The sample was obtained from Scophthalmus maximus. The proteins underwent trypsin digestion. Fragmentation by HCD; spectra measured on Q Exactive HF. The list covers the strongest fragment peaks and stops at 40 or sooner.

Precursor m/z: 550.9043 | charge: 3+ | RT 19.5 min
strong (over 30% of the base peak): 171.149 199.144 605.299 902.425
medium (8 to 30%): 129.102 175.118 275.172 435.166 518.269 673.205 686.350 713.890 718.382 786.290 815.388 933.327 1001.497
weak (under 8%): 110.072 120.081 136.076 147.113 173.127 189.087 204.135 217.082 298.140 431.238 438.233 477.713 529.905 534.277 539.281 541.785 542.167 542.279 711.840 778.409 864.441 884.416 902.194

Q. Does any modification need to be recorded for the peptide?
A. Yes - carbamidomethylation on C2 and oxidation on M7.

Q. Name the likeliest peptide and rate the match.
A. DC[+57.0215]HEMLM[+15.9949]ISSGQAR
Probability correct: 99%
Close rivals: none

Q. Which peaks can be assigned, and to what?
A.
  110.07 immonium H
  175.12 y1
  431.24 y4
  518.27 y5
  542.17 b4
  605.30 y6
  673.21 b5
  718.38 y7
  786.29 b6
  933.33 b7

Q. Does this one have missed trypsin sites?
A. Missed sites: 0.

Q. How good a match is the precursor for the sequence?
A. Error -3.0 ppm vs. calculated m/z 550.9059.

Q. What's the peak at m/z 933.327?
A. The peak at m/z 933.327 comes from b7, that is, the first 7 residues (DCHEMLM), charge 1+.